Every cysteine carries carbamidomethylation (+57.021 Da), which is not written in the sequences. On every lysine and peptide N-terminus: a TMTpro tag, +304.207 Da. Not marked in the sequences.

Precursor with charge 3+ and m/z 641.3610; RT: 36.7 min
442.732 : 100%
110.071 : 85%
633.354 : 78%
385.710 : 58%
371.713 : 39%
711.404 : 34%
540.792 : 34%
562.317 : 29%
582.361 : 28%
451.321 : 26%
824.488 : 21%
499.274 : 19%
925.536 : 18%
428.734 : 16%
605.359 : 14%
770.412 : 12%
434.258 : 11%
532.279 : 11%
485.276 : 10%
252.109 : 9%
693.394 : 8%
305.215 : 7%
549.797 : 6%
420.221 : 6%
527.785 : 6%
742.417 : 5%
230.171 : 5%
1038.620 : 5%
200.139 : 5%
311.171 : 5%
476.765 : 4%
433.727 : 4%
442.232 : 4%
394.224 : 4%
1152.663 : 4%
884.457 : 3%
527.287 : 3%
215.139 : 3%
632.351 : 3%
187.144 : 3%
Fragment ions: 110.071 H immonium | 187.144 LT-CO internal | 215.139 LT internal | 252.109 HN internal | 305.215 whole tag | 385.710 b4 2+ | 433.727 b5-H2O 2+ | 434.258 b1 | 442.732 b5 2+ | 451.321 y1 | 499.274 b6 2+ | 540.792 b7-H2O 2+ | 549.797 b7 2+ | 562.317 b2 | 582.361 y2 | 605.359 a3 | 633.354 b3 | 693.394 y3-H2O | 711.404 y3 | 742.417 a4 | 770.412 b4 | 824.488 y4 | 884.457 b5 | 925.536 y5 | 1038.620 y6 | 1152.663 y7
Proposed sequence: EQAHNLTIEMK (prob. 99%)
Modifications: only the fixed ones
Elemental formula: C71[13C]14H142N18[15N]4O25S
Theoretical neutral mass: 1921.0588 Da
Backbone bonds with an ion: 10 of 10
Protein's organism: Homo sapiens
Neutral mass: 1921.061 Da

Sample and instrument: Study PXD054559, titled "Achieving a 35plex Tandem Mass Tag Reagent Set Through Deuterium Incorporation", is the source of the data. The sample comes from Homo sapiens. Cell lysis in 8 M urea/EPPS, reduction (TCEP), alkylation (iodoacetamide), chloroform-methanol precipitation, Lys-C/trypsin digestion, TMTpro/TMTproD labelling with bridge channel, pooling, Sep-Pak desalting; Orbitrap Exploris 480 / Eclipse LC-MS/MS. The sample: material: cells. The proteins underwent trypsin digestion. The fragments were produced by HCD.